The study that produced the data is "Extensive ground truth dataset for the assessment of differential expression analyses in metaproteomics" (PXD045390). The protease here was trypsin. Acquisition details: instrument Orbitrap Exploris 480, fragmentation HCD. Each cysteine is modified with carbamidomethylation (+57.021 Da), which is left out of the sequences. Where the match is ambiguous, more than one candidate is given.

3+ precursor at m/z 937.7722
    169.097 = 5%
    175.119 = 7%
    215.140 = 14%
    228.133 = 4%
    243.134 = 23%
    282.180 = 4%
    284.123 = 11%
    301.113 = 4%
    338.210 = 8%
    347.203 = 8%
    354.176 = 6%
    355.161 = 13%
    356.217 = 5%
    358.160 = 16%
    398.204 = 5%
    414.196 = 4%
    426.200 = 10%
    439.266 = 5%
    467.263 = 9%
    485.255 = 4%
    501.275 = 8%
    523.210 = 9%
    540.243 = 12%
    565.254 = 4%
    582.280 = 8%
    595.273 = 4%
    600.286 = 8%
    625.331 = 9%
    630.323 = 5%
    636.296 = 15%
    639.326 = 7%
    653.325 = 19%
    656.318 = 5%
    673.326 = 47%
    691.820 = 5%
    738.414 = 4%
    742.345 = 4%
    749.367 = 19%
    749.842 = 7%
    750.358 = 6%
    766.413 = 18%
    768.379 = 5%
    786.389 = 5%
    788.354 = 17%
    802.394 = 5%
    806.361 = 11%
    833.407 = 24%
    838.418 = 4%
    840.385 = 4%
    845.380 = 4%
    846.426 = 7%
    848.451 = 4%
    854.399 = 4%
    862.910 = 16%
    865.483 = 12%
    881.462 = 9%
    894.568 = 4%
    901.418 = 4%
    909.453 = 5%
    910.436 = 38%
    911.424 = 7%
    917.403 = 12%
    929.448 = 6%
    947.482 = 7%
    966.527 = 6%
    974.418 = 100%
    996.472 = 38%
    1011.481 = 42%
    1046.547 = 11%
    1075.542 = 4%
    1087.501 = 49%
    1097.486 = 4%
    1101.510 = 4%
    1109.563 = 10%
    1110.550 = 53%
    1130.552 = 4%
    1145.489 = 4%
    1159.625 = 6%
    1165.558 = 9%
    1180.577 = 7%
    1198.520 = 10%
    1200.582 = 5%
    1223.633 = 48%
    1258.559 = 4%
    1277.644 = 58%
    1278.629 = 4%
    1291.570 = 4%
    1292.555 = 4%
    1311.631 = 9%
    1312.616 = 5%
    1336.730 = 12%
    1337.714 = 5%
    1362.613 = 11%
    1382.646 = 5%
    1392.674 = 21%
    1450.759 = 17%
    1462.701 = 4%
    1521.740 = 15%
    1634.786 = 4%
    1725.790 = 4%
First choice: AGGPALYAHACELADNLIGEDPNDTAR
Estimated confidence: 50%
Also possible: AGGPALYAHACEIADNLIGEDPNDTAR, 50%
Precursor neutral mass: 2810.295 Da
Peak annotations for the first candidate:
175.119 y1+
347.203 y3+
673.326 y6+
788.354 y7+
917.403 y8+
974.418 y9+
1087.501 y10+
1200.582 y11+
354.176 b5+
467.263 b6+
630.323 b7+
838.418 b9+
909.453 b10+
1198.520 b12+
1311.631 b13+
656.318 b13++
1382.646 b14+
691.820 b14++
806.361 b16++
862.910 b17++
742.345 y14-NH3++
1725.790 y16-NH3+
854.399 b17-NH3++
910.436 b18-H2O++
439.266 a6+
881.462 a10+
282.180 internal PAL
301.113 internal ADN
414.196 internal LADN